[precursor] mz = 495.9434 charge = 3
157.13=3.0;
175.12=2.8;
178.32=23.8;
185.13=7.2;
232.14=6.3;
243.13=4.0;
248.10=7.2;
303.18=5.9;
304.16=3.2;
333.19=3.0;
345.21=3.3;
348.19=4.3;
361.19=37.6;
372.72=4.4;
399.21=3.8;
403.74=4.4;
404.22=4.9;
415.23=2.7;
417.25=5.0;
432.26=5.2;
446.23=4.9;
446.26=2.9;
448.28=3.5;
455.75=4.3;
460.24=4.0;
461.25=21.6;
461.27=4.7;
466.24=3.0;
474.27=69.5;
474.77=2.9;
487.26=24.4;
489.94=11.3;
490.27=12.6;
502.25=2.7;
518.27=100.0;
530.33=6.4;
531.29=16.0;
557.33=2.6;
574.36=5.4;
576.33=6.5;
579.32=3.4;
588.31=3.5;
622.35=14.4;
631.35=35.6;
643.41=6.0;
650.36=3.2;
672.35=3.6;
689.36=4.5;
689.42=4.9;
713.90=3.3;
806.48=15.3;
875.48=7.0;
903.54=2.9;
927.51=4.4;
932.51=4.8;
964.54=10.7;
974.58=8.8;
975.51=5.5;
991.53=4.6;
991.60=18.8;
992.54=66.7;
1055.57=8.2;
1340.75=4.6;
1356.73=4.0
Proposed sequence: EIPLSDAALQTVTK, probability 0.90
Modified residues: none; Formula: C65H112N16O23; Monoisotopic mass: 1484.8086 Da; Explained intensity: 15%; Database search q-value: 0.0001
Marked peaks:
232.14,z(2)+
243.13,b(2)+
345.21,y(6)++
372.72,z(7)++
415.23,y(12)+++
432.26,z(4)+
448.28,y(4)+
489.94,precursor-H2O+++
490.27,precursor-H2O+++ 13C
557.33,c(5)+
576.33,y(5)+
622.35,y(12)++
672.35,c(6)+
689.42,y(6)+
927.51,c(9)+
1055.57,c(10)+
1340.75,z(13)+
1356.73,c(13)+

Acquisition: Recorded for this sample: organism: Homo sapiens; method: Orbitrap Fusion Lumos, trypsin digest, EThcD. Protein cleavage by trypsin. The fragmentation method was EThcD.